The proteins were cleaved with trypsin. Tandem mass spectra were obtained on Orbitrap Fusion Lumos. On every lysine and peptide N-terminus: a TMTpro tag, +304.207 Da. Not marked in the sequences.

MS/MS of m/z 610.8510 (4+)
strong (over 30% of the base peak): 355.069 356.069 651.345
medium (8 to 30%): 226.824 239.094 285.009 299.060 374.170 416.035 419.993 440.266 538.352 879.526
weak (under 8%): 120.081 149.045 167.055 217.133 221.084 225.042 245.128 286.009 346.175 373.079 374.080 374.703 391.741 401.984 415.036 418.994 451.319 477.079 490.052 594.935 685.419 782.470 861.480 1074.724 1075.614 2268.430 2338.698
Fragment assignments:
451.319 y1
538.352 y2
685.419 y3
782.470 y4
391.741 y4^2
879.526 y5
440.266 y5^2
651.345 b3
861.480 b5
1075.614 b7
346.175 int(TPF)
374.170 int(PFE)
120.081 Imm-F
Likeliest peptide: MTNPLLTPFELPPFSK
Estimated probability: 99%
PTMs: only the fixed ones; Chemical formula: C103[13C]14H184N20[15N]4O29S; Calculated mass: 2439.3733 Da; Error: +0.7 ppm; Bonds covered: 8 of 15; Precursor neutral mass: 2439.375 Da; Residues the ladder does not order: M1-N3, P4-L5, L6-T7, P8-L11